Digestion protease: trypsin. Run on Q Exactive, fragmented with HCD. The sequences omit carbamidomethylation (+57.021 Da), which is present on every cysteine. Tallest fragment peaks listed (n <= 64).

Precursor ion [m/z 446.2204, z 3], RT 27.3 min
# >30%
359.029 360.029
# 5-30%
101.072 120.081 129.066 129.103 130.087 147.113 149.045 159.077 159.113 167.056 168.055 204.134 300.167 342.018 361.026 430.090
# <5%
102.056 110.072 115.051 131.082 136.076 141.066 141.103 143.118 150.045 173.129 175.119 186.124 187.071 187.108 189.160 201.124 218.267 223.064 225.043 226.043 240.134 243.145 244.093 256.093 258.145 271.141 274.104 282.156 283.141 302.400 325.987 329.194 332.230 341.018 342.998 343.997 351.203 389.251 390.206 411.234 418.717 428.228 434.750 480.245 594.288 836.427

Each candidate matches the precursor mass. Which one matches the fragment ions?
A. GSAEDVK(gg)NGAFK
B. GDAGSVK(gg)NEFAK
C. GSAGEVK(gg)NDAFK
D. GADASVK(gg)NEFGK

Result: D, GADASVK(gg)NEFGK.

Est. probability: 99%
Matched peaks: 147.113 is y1, 204.134 is y2, 351.203 is y3, 480.245 is y4, 594.288 is y5, 836.427 is y6, 418.717 is y6++, 129.066 is b2, 244.093 is b3, 129.103 is y1-H2O, 130.087 is y1-NH3, 186.124 is y2-H2O, 187.108 is y2-NH3, 101.072 is a2, 102.056 is imm(E), 120.081 is imm(F)